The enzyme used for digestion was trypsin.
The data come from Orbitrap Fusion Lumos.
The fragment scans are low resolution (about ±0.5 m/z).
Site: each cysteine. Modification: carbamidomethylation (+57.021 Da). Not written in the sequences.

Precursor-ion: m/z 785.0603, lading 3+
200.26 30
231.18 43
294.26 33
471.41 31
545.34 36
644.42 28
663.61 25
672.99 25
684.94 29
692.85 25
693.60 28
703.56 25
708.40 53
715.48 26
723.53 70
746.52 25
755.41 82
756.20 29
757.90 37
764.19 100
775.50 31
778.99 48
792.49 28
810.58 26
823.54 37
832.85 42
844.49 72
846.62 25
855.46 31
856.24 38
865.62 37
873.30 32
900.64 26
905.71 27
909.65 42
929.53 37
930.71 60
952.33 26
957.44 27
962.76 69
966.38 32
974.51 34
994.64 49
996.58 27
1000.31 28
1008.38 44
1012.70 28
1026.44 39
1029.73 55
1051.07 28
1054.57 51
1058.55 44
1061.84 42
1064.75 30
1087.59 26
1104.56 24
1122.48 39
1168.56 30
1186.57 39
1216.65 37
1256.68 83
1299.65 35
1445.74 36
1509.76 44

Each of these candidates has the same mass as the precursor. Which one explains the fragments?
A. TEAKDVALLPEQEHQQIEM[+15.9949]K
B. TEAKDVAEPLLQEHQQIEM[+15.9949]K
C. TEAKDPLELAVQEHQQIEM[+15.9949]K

B - TEAKDVAEPLLQEHQQIEM[+15.9949]K. The number of matched b and y ions is 16 for A, 21 for B and 14 for C.

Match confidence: near certain, 99%
Identified fragments:
294.26 y(2)
792.49 y(6)
929.53 y(7)
1058.55 y(8)
1186.57 y(9)
1299.65 y(10)
1509.76 y(12)
755.41 y(12)^2
855.46 y(14)^2
962.76 y(16)^2
1026.44 y(17)^2
684.94 y(17)^3
1061.84 y(18)^2
708.40 y(18)^3
231.18 b(2)
545.34 b(5)
644.42 b(6)
715.48 b(7)
844.49 b(8)
471.41 b(9)^2
1054.57 b(10)
909.65 b(16)^2
966.38 b(17)^2
1168.56 y(9)-18
746.52 y(12)-18^2
846.62 y(14)-18^2
900.64 b(16)-18^2
957.44 b(17)-18^2 or b(17)-17^2